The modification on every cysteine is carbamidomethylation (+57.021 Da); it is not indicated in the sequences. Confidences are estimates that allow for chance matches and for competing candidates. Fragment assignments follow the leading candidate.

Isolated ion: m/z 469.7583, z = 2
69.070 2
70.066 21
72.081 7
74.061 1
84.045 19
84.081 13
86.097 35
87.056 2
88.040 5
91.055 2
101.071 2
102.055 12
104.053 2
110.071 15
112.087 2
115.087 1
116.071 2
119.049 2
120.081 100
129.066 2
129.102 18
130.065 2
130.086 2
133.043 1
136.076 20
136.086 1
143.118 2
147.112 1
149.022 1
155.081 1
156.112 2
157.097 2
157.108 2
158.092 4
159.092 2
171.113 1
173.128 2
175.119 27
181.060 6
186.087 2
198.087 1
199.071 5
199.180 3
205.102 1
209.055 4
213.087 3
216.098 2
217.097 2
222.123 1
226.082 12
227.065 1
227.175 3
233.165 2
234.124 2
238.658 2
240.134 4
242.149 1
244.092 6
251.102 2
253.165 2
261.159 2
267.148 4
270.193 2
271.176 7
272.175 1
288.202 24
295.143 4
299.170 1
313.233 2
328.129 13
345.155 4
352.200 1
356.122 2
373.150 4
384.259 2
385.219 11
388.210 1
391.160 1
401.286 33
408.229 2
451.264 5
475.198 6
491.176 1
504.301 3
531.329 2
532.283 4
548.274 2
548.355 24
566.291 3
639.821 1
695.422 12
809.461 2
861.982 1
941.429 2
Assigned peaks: 84.045 -> immonium E-H2O, 86.097 -> immonium L/I, 87.056 -> immonium N, 102.055 -> a1, 112.087 -> immonium R-NH3, 120.081 -> immonium F, 157.108 -> y1-H2O, 158.092 -> y1-NH3, 175.119 -> y1, 199.180 -> int(LL-CO), 216.098 -> a2, 226.082 -> b2-H2O, 227.065 -> b2-NH3, 227.175 -> int(LL), 233.165 -> int(FL-CO), 244.092 -> b2, 261.159 -> int(FL), 267.148 -> int(FF-CO), 270.193 -> y2-H2O, 271.176 -> y2-NH3, 288.202 -> y2, 295.143 -> int(FF), 373.150 -> b3-H2O, 384.259 -> y3-NH3, 391.160 -> b3, 401.286 -> y3, 408.229 -> int(FFL), 531.329 -> y4-NH3, 548.355 -> y4, 695.422 -> y5, 809.461 -> y6
Peptide call: ENFFLLR (99%)
Mods: none | Error: -0.1 ppm | Share of listed intensity explained: 60% | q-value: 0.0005 | Peptide ends: one end was not made by the enzyme | Residues whose order the peaks leave open: none

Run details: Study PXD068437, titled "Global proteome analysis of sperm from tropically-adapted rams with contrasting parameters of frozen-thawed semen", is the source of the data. Organism: Ovis aries. Label-free shotgun proteomics of sperm from tropically adapted hair rams classified as high or low semen freezability based on the loss of post-thaw motility. Each ram contributed two pooled sperm samples, from odd- and even-numbered collection days, each run in technical duplicate. The aim was to find proteins linked to sperm cryotolerance. Experimental condition: strain: hair sheep. Peptides were generated by digestion with trypsin. Analysis was carried out on Q Exactive Plus.